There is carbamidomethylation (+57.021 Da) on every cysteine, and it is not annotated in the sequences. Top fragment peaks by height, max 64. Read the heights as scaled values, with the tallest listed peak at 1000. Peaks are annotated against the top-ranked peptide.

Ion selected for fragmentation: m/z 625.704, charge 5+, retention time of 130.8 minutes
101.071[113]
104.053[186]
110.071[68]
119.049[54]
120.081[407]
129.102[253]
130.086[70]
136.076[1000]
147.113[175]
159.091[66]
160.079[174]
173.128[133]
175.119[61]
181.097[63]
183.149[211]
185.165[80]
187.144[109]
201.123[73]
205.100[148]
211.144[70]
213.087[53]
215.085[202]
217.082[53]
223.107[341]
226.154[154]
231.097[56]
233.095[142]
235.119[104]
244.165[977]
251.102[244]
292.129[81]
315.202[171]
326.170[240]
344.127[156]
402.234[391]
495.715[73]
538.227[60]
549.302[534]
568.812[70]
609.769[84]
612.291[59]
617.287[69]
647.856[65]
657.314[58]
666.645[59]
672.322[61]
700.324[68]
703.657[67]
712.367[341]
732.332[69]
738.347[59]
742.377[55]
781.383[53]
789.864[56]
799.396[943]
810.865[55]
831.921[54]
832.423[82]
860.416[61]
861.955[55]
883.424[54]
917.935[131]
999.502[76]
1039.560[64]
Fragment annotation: no ion series assigned
Best match: unknown
Measured neutral mass: 3123.484 Da

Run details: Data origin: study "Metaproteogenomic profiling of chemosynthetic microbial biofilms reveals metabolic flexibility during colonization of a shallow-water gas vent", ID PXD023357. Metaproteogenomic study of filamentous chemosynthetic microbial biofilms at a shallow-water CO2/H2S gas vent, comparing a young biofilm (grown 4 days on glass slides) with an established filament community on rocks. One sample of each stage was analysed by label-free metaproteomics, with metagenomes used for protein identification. Conditions of this sample: organism: microbial mat metagenome (Epsilon- and Gammaproteobacteria); material: filamentous microbial biofilm; setting: shallow-water marine gas vent, about 3 m depth; extract: total protein, Laemmli buffer and urea, in-gel trypsin digest; method: label-free nanoLC-MS/MS, C18, Q Exactive HF, data-dependent acquisition. The digesting enzyme was trypsin.